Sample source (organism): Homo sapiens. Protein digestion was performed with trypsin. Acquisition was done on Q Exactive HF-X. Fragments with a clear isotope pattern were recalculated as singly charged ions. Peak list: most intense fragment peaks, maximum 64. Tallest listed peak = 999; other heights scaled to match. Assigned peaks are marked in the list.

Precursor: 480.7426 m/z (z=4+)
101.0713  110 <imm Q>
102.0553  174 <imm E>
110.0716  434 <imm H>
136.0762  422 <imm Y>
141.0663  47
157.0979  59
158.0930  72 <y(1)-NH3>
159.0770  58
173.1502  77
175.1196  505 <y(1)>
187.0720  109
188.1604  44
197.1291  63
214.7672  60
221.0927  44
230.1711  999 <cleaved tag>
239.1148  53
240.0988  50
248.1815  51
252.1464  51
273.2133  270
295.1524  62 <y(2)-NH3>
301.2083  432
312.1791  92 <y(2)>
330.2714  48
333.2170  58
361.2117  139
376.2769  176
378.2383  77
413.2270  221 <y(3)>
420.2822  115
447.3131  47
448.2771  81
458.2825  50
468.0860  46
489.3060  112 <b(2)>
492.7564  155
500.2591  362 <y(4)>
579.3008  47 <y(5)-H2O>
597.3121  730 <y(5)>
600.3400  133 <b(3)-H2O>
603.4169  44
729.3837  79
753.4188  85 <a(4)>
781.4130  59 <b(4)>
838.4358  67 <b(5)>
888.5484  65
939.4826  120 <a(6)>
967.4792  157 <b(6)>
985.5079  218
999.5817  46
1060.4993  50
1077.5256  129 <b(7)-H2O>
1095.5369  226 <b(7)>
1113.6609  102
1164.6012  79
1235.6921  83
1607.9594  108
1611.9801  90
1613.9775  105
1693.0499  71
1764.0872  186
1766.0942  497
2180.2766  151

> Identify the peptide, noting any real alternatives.
MK[+229.1629]EYGEQIDPSTHR
Assignment confidence: confident, 99%
Other contenders: none close